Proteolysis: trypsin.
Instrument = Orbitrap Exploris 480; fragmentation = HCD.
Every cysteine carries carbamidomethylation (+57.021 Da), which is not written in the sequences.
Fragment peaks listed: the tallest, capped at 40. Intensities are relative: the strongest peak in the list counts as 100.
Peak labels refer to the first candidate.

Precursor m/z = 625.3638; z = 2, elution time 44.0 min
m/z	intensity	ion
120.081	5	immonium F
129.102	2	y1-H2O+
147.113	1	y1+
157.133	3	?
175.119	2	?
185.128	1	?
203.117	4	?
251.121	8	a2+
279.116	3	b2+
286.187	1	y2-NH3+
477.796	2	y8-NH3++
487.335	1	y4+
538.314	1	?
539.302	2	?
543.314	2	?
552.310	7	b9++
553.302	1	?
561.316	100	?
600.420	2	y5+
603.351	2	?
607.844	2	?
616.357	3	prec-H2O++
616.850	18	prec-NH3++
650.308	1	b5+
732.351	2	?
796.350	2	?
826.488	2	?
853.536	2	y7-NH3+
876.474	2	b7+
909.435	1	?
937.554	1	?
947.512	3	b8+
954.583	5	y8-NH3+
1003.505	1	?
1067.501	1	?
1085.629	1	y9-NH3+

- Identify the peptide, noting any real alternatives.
  FMTNRLLARK
Conf.: almost certain
Other candidates: none close